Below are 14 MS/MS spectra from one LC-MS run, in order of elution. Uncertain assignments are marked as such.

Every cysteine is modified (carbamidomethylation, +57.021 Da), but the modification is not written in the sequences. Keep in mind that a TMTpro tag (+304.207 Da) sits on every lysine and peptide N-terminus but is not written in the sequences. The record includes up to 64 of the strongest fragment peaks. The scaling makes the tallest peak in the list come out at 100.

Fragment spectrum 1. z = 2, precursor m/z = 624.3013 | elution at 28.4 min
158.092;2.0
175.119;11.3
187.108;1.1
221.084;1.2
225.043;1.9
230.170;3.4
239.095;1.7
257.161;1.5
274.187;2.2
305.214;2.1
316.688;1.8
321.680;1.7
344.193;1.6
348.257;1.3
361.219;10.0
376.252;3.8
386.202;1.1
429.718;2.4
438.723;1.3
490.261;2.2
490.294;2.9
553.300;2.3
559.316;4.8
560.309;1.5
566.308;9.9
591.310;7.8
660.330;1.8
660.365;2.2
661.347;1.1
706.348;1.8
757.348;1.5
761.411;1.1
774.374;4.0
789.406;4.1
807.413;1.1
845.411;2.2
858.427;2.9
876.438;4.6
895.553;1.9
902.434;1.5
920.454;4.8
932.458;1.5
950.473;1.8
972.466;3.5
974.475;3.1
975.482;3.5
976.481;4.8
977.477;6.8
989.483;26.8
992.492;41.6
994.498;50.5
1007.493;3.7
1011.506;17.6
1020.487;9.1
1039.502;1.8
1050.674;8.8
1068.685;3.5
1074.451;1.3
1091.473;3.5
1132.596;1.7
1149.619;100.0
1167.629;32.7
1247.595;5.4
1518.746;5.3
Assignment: ANS[+79.9663]TESVR, probability 90%
Stretches of unproven order: none
Peak assignments:
| m/z | ion |
|---|---|
| 158.092 | y1-NH3 |
| 175.119 | y1 |
| 257.161 | y2-NH3 |
| 274.187 | y2 |
| 305.214 | tag ion |
| 344.193 | y3-NH3 |
| 348.257 | a1 |
| 361.219 | y3 |
| 376.252 | b1 |
| 490.261 | y4 |
| 490.294 | b2 |
| 559.316 | b3-H3PO4 |
| 591.310 | y5 |
| 660.330 | y6-H3PO4 |
| 660.365 | b4-H3PO4 |
| 774.374 | y7-H3PO4 |
| 789.406 | b5-H3PO4 |
| 876.438 | b6-H3PO4 |
| 1247.595 | precursor |

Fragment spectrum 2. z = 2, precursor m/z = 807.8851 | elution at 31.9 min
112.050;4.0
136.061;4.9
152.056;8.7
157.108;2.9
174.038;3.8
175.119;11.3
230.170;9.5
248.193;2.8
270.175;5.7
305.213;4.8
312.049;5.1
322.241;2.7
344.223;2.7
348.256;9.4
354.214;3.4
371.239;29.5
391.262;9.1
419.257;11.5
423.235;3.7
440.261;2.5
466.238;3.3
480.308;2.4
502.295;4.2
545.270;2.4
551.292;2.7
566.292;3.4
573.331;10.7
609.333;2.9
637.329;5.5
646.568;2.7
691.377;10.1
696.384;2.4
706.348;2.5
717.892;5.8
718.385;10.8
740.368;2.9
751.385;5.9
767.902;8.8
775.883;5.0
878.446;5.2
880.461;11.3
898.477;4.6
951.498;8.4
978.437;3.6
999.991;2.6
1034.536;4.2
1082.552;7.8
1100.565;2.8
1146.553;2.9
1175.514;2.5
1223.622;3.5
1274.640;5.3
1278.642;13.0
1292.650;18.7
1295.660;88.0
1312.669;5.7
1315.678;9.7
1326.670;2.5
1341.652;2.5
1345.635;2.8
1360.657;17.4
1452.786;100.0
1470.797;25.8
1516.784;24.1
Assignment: NM[+15.9949]APSQQS[+79.9663]PVR, probability 95%
Stretches of unproven order: P4-S8, P9-V10
Peak assignments:
| m/z | ion |
|---|---|
| 157.108 | y1-H2O |
| 175.119 | y1 |
| 305.213 | tag ion |
| 354.214 | y3-NH3 |
| 371.239 | y3 |
| 391.262 | a1 |
| 419.257 | b1 |
| 440.261 | y4-H3PO4 |
| 502.295 | b2-CH4SO |
| 566.292 | b2 |
| 573.331 | b3-CH4SO |
| 609.333 | a3 |
| 637.329 | b3 |
| 696.384 | y6-H3PO4 |
| 775.883 | precursor-CH4SO(2+) |
| 880.461 | y8-H3PO4 |
| 951.498 | y9-H3PO4 |
| 978.437 | y8 |
| 1146.553 | b8-H3PO4 |

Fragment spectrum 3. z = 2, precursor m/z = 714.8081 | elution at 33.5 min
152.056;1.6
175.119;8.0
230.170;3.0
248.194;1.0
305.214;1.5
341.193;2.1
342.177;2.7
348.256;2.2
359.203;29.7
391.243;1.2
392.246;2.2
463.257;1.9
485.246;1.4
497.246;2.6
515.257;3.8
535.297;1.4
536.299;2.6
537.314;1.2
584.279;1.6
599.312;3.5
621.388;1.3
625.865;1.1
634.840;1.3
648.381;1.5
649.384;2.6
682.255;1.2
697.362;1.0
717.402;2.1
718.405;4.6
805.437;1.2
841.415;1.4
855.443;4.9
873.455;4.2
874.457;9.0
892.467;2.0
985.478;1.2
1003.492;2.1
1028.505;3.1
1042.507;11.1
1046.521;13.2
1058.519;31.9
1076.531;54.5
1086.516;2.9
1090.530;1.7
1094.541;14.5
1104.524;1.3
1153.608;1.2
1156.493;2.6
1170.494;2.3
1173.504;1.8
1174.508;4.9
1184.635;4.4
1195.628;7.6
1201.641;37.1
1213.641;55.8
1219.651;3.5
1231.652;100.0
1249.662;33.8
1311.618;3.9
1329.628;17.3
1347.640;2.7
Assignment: SGSIS[+79.9663]SS[+79.9663]PSR, probability 85%
Stretches of unproven order: G2-S3, S5-S7, P8-S9
Peak assignments:
| m/z | ion |
|---|---|
| 175.119 | y1 |
| 305.214 | tag ion |
| 341.193 | y3-H2O |
| 342.177 | y3-NH3 |
| 359.203 | y3 |
| 392.246 | b1 |
| 515.257 | y5-H3PO4 |
| 536.299 | b3 |
| 621.388 | a4 |
| 649.384 | b4 |
| 682.255 | y6-H3PO4 |
| 718.405 | b5-H3PO4 |
| 805.437 | b6-H3PO4 |

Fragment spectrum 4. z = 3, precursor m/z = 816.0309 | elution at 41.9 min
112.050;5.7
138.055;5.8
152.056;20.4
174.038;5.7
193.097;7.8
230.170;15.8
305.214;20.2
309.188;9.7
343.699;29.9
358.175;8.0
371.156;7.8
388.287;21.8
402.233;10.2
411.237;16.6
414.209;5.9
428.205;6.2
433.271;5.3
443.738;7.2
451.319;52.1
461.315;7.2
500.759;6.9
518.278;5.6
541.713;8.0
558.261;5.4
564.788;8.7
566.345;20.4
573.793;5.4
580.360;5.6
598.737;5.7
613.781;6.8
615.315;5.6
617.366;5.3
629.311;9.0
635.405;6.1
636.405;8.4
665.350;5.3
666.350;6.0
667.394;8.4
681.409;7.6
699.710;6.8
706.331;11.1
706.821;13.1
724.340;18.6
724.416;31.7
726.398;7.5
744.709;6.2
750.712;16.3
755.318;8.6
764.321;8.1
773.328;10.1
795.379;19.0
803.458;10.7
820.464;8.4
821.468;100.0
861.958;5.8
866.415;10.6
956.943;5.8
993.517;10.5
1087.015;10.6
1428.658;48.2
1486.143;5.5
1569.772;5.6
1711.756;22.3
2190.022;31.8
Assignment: RSS[+79.9663]S[+79.9663]AENQEGDPGTDK, probability 60%; or RS[+79.9663]SS[+79.9663]AENQEGDPGTDK, probability 35%
Peak assignments for the first candidate:
| m/z | ion |
|---|---|
| 305.214 | tag ion |
| 309.188 | b3-H3PO4(2+) |
| 358.175 | b3(2+) |
| 371.156 | internal DPGT |
| 402.233 | y5-H2O(2+) |
| 411.237 | y5(2+) |
| 428.205 | b5-H3PO4(2+) |
| 451.319 | y1 |
| 461.315 | b1 |
| 541.713 | b6(2+) |
| 566.345 | y2 |
| 598.737 | b7(2+) |
| 613.781 | b8-H3PO4(2+) |
| 617.366 | b3-H3PO4 |
| 667.394 | y3 |
| 724.416 | y4 |
| 764.321 | b11-H3PO4(2+) |
| 803.458 | y5-H2O |
| 821.468 | y5 |
| 993.517 | y7 |

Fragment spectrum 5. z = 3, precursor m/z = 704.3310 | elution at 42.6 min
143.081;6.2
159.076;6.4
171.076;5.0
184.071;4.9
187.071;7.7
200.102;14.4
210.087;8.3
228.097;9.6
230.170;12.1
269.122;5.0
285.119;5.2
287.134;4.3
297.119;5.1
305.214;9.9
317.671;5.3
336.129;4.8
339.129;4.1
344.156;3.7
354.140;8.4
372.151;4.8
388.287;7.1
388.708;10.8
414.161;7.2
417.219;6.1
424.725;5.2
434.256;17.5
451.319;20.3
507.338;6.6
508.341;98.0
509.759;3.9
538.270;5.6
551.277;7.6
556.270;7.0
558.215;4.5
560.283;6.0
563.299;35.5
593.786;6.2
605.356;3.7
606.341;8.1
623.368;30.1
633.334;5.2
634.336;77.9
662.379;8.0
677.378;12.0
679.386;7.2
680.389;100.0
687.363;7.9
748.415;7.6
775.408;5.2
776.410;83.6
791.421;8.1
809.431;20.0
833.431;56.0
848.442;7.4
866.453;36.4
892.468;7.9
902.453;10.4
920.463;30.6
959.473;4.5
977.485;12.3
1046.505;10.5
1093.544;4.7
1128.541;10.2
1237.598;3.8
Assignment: EEAAAGSGS[+79.9663]TGEGDGK, probability 90%; or EEAAAGSGST[+79.9663]GEGDGK, probability 10%
Stretches of unproven order: S9-T10
Peak assignments for the first candidate:
| m/z | ion |
|---|---|
| 143.081 | internal AA |
| 159.076 | internal TG |
| 187.071 | internal GE |
| 200.102 | internal AAG |
| 287.134 | internal AAGS |
| 305.214 | tag ion |
| 424.725 | y6-H2O(2+) |
| 434.256 | b1 |
| 451.319 | y1 |
| 508.341 | y2 |
| 563.299 | b2 |
| 605.356 | y3-H2O |
| 606.341 | a3 |
| 623.368 | y3 |
| 634.336 | b3 |
| 662.379 | y4-H2O |
| 680.389 | y4 |
| 687.363 | b4-H2O |
| 748.415 | a5 |
| 776.410 | b5 |
| 791.421 | y5-H2O |
| 809.431 | y5 |
| 833.431 | b6 |
| 848.442 | y6-H2O |
| 866.453 | y6 |
| 892.468 | a7 |
| 902.453 | b7-H2O |
| 920.463 | b7 |
| 959.473 | b8-H2O |
| 977.485 | b8 |
| 1046.505 | b9-H3PO4 |
| 1093.544 | y9-H3PO4 |
| 1237.598 | y11-H3PO4 |

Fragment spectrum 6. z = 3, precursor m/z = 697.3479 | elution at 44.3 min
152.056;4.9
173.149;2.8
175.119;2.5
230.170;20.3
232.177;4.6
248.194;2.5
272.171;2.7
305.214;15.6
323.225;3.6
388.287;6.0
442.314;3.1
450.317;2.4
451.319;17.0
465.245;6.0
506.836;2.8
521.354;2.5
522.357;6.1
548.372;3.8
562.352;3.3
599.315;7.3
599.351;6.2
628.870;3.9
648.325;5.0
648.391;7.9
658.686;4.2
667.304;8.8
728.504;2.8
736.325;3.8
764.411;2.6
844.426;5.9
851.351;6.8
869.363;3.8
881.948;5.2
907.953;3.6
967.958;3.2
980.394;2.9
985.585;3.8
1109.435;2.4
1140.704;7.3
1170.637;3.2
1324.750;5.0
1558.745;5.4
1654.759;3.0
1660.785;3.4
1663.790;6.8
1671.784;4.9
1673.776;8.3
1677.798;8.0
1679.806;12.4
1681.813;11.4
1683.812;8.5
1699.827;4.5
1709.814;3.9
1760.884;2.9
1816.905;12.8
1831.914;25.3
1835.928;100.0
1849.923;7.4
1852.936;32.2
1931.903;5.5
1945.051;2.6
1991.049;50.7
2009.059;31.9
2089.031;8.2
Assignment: CSDS[+79.9663]DEEKK, probability 90%
Stretches of unproven order: S2-D3, D5-E6
Peak assignments:
| m/z | ion |
|---|---|
| 305.214 | tag ion |
| 442.314 | y2(2+) |
| 451.319 | y1 |
| 465.245 | b1 |
| 506.836 | y3(2+) |
| 562.352 | y4-H2O(2+) |
| 628.870 | y5(2+) |
| 667.304 | b3 |
| 736.325 | b4-H3PO4 |
| 764.411 | y8-H3PO4(2+) |
| 851.351 | b5-H3PO4 |
| 980.394 | b6-H3PO4 |
| 1109.435 | b7-H3PO4 |

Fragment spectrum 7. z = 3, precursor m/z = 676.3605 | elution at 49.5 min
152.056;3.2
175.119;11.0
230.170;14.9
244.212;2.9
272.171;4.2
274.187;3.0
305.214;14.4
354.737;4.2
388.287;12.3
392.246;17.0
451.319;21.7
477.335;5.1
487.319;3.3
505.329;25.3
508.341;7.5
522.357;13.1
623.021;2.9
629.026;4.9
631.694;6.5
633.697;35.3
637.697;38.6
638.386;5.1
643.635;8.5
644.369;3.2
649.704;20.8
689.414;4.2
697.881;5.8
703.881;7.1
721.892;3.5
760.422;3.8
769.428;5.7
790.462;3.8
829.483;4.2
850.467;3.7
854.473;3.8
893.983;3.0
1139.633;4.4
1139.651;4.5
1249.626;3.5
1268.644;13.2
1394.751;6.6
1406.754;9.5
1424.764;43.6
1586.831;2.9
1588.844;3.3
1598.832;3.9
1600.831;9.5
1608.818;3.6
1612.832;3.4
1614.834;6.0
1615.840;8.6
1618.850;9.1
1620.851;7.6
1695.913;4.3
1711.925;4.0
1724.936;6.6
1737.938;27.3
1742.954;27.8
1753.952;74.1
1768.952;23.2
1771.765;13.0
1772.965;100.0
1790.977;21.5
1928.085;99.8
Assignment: SLPSTSSTSS[+79.9663]TKR, probability 30%; or SLPSTSSTS[+79.9663]STKR, probability 20%; or SLPSTSS[+79.9663]TSSTKR, probability 15%; or SLPSTS[+79.9663]STSSTKR, probability 15%
Peak assignments for the first candidate:
| m/z | ion |
|---|---|
| 175.119 | y1 |
| 305.214 | tag ion |
| 354.737 | y3(2+) |
| 392.246 | b1 |
| 477.335 | a2 |
| 487.319 | b2-H2O |
| 505.329 | b2 |
| 689.414 | b4 |
| 769.428 | y12-H3PO4(2+) |
| 790.462 | b5 |
| 1139.633 | y8-H3PO4 |
| 1424.764 | y11-H3PO4 |

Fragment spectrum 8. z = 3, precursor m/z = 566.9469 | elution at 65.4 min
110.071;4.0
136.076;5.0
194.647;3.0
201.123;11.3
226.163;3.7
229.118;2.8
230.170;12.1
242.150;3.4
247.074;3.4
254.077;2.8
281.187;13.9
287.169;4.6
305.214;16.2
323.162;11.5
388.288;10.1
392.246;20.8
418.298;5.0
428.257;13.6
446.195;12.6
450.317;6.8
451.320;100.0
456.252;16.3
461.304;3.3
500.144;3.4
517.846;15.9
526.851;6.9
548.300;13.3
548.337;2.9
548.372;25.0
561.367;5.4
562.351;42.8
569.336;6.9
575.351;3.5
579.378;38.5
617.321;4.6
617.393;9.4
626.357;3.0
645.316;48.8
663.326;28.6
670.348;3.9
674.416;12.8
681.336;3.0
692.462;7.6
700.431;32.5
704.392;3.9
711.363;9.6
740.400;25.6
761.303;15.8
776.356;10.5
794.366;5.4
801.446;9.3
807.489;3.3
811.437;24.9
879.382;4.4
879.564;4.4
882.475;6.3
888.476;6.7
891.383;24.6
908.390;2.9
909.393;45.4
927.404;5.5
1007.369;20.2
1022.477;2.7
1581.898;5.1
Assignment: SS[+79.9663]SDMDLQK, probability 55%; or SSS[+79.9663]DMDLQK, probability 45%
Peak assignments for the first candidate:
| m/z | ion |
|---|---|
| 201.123 | internal DL-CO |
| 226.163 | y1(2+) |
| 229.118 | internal DL |
| 242.150 | internal LQ |
| 247.074 | internal DM |
| 305.214 | tag ion |
| 392.246 | b1 |
| 451.320 | y1 |
| 548.300 | b3-H3PO4 |
| 561.367 | y2-H2O |
| 562.351 | y2-NH3 |
| 579.378 | y2 |
| 663.326 | b4-H3PO4 |
| 692.462 | y3 |
| 761.303 | b4 |
| 794.366 | b5-H3PO4 |
| 807.489 | y4 |
| 909.393 | b6-H3PO4 |
| 1007.369 | b6 |
| 1022.477 | b7-H3PO4 |

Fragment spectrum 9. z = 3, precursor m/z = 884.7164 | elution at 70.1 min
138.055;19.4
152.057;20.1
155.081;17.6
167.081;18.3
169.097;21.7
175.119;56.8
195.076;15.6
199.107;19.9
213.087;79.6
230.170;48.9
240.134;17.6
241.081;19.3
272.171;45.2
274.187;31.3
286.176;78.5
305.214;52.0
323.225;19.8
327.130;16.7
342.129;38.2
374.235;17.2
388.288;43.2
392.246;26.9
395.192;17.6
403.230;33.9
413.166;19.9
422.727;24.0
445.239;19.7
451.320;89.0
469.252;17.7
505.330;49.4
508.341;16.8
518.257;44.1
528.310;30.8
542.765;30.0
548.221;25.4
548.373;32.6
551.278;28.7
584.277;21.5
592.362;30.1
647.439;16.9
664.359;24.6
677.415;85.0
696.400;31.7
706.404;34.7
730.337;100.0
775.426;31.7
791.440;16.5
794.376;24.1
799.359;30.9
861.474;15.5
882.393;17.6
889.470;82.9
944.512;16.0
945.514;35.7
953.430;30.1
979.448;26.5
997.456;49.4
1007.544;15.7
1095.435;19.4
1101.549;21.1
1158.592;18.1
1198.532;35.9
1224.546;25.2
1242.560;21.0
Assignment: SLSNS[+79.9663]NPDISGTPTS[+79.9663]PDDEVR, probability 98%
Stretches of unproven order: S5-T12, P13-S15, P16-D17
Peak assignments:
| m/z | ion |
|---|---|
| 175.119 | y1 |
| 274.187 | y2 |
| 305.214 | tag ion |
| 327.130 | internal NPD |
| 392.246 | b1 |
| 403.230 | y3 |
| 505.330 | b2 |
| 518.257 | y4 |
| 548.221 | y9(2+) |
| 592.362 | b3 |
| 706.404 | b4 |
| 730.337 | y6 |
| 775.426 | b5-H3PO4 |
| 799.359 | y7-H3PO4 |
| 889.470 | b6-H3PO4 |
| 997.456 | y9-H3PO4 |
| 1095.435 | y9 |
| 1101.549 | b8-H3PO4 |
| 1242.560 | y12-H3PO4 |

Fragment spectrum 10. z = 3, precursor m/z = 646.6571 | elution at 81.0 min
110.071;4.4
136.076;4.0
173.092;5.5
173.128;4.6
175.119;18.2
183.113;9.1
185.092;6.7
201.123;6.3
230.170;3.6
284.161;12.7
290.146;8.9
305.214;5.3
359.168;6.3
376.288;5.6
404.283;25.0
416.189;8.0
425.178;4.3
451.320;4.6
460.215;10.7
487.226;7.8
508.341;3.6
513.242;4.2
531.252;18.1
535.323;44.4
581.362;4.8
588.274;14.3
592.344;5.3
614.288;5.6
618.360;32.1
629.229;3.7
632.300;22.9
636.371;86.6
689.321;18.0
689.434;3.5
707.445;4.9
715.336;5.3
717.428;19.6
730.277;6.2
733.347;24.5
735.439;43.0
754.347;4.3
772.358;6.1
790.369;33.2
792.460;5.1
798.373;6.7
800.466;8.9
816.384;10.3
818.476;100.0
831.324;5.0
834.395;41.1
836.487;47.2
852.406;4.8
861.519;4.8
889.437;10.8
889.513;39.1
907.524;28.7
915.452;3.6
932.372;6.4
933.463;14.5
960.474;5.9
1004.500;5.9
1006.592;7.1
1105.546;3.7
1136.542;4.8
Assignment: VMTVTAVTTTATS[+79.9663]DR, probability 95%
Stretches of unproven order: A11-S13
Peak assignments:
| m/z | ion |
|---|---|
| 173.092 | internal TA |
| 173.128 | internal TV-CO |
| 175.119 | y1 |
| 183.113 | internal TV-H2O |
| 201.123 | internal TV |
| 290.146 | y2 |
| 305.214 | tag ion |
| 359.168 | y3-H3PO4 |
| 376.288 | a1 |
| 404.283 | b1 |
| 460.215 | y4-H3PO4 |
| 531.252 | y5-H3PO4 |
| 535.323 | b2 |
| 618.360 | b3-H2O |
| 629.229 | y5 |
| 632.300 | y6-H3PO4 |
| 636.371 | b3 |
| 707.445 | a4 |
| 717.428 | b4-H2O |
| 730.277 | y6 |
| 733.347 | y7-H3PO4 |
| 735.439 | b4 |
| 818.476 | b5-H2O |
| 831.324 | y7 |
| 834.395 | y8-H3PO4 |
| 836.487 | b5 |
| 889.513 | b6-H2O |
| 907.524 | b6 |
| 932.372 | y8 |
| 933.463 | y9-H3PO4 |
| 1004.500 | y10-H3PO4 |
| 1006.592 | b7 |
| 1105.546 | y11-H3PO4 |

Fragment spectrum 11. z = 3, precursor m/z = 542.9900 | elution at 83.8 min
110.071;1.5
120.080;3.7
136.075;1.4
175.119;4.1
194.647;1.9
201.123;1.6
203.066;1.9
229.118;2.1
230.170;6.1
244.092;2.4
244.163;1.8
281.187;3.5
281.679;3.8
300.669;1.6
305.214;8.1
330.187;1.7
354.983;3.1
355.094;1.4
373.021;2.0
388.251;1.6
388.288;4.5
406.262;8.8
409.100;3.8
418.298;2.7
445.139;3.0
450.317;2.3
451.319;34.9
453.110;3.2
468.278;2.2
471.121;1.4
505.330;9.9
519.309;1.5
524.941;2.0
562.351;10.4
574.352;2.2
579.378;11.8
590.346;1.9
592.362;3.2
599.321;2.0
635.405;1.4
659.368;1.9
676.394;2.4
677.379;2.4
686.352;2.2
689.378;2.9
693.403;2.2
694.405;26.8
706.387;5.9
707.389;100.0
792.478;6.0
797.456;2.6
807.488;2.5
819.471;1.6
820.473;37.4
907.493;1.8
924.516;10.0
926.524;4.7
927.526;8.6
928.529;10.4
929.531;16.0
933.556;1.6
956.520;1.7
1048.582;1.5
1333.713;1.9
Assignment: TVSDLIDQK, probability 99%
Stretches of unproven order: none
Peak assignments:
| m/z | ion |
|---|---|
| 201.123 | internal DL-CO |
| 203.066 | internal SD |
| 229.118 | internal DL |
| 244.092 | internal DQ |
| 281.679 | y2-NH3(2+) |
| 305.214 | tag ion |
| 406.262 | b1 |
| 451.319 | y1 |
| 505.330 | b2 |
| 562.351 | y2-NH3 |
| 574.352 | b3-H2O |
| 579.378 | y2 |
| 592.362 | b3 |
| 676.394 | y3-H2O |
| 677.379 | y3-NH3 |
| 689.378 | b4-H2O |
| 694.405 | y3 |
| 707.389 | b4 |
| 792.478 | a5 |
| 807.488 | y4 |
| 820.473 | b5 |
| 933.556 | b6 |
| 1048.582 | b7 |

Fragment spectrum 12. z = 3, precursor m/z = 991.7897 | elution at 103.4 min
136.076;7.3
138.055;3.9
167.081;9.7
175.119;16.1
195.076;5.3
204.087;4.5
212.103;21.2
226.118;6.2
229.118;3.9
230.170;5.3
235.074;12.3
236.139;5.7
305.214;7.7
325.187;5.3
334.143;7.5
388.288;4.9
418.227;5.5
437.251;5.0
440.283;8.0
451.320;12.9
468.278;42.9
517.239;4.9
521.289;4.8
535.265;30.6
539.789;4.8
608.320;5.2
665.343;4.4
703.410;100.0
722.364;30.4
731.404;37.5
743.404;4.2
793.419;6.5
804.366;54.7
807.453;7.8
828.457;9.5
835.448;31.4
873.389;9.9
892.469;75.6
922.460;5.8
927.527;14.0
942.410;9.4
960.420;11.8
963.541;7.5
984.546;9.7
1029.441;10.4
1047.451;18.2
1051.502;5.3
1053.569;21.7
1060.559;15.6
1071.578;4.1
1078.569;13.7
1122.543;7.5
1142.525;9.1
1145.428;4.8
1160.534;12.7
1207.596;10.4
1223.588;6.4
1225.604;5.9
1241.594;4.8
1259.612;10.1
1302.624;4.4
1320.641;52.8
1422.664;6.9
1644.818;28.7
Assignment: SESGGLGVSM[+15.9949]VEYVLSSS[+79.9663]PGDSCLR, probability 95%
Stretches of unproven order: S1-E2, V8-S9, V11-L15, S16-S18, P19-D21, S22-L24
Peak assignments:
| m/z | ion |
|---|---|
| 136.076 | imm(Y) |
| 175.119 | y1 |
| 229.118 | internal VE |
| 235.074 | internal SM[+15.9949] |
| 305.214 | tag ion |
| 334.143 | internal VSM[+15.9949] |
| 521.289 | b2 |
| 535.265 | y4 |
| 608.320 | b3 |
| 665.343 | b4 |
| 722.364 | b5 |
| 804.366 | y7 |
| 807.453 | a6 |
| 835.448 | b6 |
| 873.389 | y8-H3PO4 |
| 892.469 | b7 |
| 960.420 | y9-H3PO4 |
| 1047.451 | y10-H3PO4 |
| 1060.559 | b9-H2O |
| 1078.569 | b9 |
| 1145.428 | y10 |
| 1160.534 | y11-H3PO4 |
| 1207.596 | b10-H2O |
| 1225.604 | b10 |
| 1259.612 | y12-H3PO4 |
| 1422.664 | y13-H3PO4 |

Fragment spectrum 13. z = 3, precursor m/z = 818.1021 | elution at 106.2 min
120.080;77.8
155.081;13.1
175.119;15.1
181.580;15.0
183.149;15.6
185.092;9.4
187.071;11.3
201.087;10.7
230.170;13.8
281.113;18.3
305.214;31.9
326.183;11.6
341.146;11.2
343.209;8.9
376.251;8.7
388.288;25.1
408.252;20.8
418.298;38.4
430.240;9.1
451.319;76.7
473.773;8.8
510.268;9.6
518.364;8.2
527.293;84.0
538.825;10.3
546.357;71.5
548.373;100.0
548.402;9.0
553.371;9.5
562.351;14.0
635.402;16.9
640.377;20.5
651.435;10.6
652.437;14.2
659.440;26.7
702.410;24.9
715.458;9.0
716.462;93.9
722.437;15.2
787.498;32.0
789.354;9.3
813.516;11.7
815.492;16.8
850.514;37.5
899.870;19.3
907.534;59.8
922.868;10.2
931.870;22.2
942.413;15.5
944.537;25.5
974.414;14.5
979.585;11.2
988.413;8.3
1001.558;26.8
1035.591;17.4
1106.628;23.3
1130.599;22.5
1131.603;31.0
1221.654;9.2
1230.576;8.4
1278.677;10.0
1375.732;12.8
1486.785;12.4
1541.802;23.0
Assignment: LQIGPPS[+79.9663]PGDAQGPLLPSPAR, probability 99%
Stretches of unproven order: P6-S7, P14-L15, P19-A20
Peak assignments:
| m/z | ion |
|---|---|
| 155.081 | internal GP |
| 175.119 | y1 |
| 185.092 | internal PS |
| 187.071 | internal DA |
| 305.214 | tag ion |
| 326.183 | y3-NH3 |
| 341.146 | internal PGDA |
| 343.209 | y3 |
| 418.298 | b1 |
| 430.240 | y4 |
| 510.268 | y5-NH3 |
| 518.364 | a2 |
| 527.293 | y5 |
| 546.357 | b2 |
| 640.377 | y6 |
| 659.440 | b3 |
| 716.462 | b4 |
| 813.516 | b5 |
| 850.514 | y8 |
| 907.534 | y9 |
| 979.585 | b7-H3PO4 |
| 1035.591 | y10 |
| 1106.628 | y11 |
| 1221.654 | y12 |
| 1278.677 | y13 |
| 1375.732 | y14 |
| 1541.802 | y16-H3PO4 |

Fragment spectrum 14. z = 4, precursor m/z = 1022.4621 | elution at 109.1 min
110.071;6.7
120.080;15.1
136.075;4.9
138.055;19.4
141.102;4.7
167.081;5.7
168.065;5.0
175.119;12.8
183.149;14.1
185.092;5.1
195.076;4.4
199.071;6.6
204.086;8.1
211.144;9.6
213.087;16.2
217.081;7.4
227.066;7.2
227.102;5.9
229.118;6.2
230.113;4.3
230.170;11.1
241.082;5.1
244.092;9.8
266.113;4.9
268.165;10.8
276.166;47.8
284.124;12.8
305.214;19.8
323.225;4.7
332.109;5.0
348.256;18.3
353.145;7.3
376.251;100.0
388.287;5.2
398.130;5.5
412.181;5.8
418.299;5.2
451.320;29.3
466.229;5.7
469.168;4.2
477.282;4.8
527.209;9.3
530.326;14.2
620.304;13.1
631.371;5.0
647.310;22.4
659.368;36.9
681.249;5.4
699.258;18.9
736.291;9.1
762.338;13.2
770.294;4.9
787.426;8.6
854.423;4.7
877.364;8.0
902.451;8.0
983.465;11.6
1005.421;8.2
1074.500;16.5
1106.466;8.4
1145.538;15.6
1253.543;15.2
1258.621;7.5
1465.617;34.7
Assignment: APGEQDGDALPLGS[+79.9663]SVDILATDDPDFTQDDQQDTR, probability 40%; or APGEQDGDALPLGSS[+79.9663]VDILATDDPDFTQDDQQDTR, probability 40%; or APGEQDGDALPLGSSVDILAT[+79.9663]DDPDFTQDDQQDTR, probability 15%
Peak assignments for the first candidate:
| m/z | ion |
|---|---|
| 120.080 | imm(F) |
| 175.119 | y1 |
| 183.149 | internal LP-CO |
| 185.092 | internal DP-CO |
| 199.071 | internal TD-H2O |
| 211.144 | internal LP |
| 213.087 | internal DP |
| 217.081 | internal TD |
| 229.118 | internal DI |
| 230.113 | internal TQ |
| 244.092 | internal QD |
| 266.113 | internal PGE-H2O |
| 268.165 | internal PLG |
| 276.166 | y2 |
| 284.124 | internal PGE |
| 305.214 | tag ion |
| 332.109 | internal TDD |
| 348.256 | a1 |
| 376.251 | b1 |
| 412.181 | internal PGEQ |
| 527.209 | internal PGEQD |
| 530.326 | b3 |
| 631.371 | a4 |
| 647.310 | y5 |
| 659.368 | b4 |
| 762.338 | y6 |
| 787.426 | b5 |
| 877.364 | y7 |
| 902.451 | b6 |
| 1005.421 | y8 |
| 1074.500 | b8 |
| 1106.466 | y9 |
| 1145.538 | b9 |
| 1253.543 | y10 |
| 1258.621 | b10 |
| 1465.617 | y12 |

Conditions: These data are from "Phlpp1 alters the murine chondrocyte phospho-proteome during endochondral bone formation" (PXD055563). Source species: Mus musculus. Recorded for this sample: material: chondrocytes; extract: phosphopeptide enriched (Fe-NTA); fraction: 04. Proteolytic enzyme: trypsin. Acquisition was done on Orbitrap Fusion Lumos.